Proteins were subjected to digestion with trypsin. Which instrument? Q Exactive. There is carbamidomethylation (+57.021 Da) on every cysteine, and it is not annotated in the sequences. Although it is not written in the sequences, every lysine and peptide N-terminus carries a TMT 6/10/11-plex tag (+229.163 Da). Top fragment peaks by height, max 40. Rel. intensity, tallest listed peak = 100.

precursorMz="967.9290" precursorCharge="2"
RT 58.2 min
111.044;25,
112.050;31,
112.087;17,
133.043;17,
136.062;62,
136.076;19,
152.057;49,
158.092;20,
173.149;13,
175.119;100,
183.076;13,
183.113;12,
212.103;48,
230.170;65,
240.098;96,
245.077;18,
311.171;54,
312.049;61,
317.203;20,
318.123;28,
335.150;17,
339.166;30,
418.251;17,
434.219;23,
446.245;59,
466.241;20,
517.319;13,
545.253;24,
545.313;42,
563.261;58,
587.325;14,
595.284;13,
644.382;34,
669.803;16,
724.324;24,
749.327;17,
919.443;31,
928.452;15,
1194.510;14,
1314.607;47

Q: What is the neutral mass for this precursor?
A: Computed: 1933.843 Da. Method: (m/z − 1.00728) × 2.

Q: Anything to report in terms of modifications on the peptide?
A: Yes, it bears phosphorylation on S6.

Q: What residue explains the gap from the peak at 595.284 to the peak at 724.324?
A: They sit 129.040 apart, and that matches glutamate (E) (residue mass 129.043).

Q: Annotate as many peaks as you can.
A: y1 +R (175.119), y3 +YQ (466.241), y4 +E (595.284), y5 +E (724.324), b1 +S (317.203), b2 +E (446.245), b3 +V (545.313), b4 +V (644.382), y1-NH3 (158.092), a2 (418.251), a3 (517.319), imm. R-NH3 (112.087), imm. Y (136.076), intact tag (230.170)

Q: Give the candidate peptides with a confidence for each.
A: SEVVLS[Phospho]GDDEEYQR
How sure: confident

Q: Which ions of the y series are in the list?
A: y1, y3, y4 and y5.

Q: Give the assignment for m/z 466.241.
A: m/z: 466.241 | Ion: y3 | Description: the last 3 residues (YQR), charge 1+